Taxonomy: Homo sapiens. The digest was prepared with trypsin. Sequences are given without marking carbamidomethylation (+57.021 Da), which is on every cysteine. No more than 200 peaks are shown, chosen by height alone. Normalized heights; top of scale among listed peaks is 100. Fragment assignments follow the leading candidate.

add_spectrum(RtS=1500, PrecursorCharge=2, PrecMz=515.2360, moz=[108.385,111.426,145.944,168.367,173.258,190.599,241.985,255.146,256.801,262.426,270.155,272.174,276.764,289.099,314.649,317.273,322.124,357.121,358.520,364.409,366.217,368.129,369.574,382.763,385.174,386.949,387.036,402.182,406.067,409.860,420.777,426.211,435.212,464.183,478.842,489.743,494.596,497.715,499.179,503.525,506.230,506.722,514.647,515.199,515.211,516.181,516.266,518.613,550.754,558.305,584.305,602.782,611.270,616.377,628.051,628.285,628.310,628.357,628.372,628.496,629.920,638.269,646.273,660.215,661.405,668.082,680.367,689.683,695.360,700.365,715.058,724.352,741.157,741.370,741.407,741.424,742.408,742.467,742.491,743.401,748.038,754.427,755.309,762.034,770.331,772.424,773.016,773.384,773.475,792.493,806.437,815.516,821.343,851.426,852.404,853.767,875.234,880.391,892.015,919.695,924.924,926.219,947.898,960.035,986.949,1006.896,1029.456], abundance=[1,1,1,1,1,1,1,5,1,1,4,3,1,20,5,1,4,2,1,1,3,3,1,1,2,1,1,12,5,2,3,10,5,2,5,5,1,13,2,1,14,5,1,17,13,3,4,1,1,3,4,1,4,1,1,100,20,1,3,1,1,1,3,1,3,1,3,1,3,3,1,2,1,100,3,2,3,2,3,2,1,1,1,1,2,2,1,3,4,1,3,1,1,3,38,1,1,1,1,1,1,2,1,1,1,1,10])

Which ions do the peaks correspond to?
y4 628.285, y5 741.370, y6-NH3 852.404, b2 289.099, p-H2O(2+) 506.230, b3 402.182, p 1029.456, y4(2+) 314.649, y2-NH3 255.146, p-NH3(2+) 506.722, y6(2+) 435.212, y4-NH3 611.270, y2 272.174, int(IY[Phospho]) 357.121, y5-NH3 724.352

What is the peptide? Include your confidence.
CQIIY[Phospho]PR
Confidence: 0.95

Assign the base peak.
At m/z 628.285 the ion is y4, which denotes the last 4 residues (IYPR), charge 1+.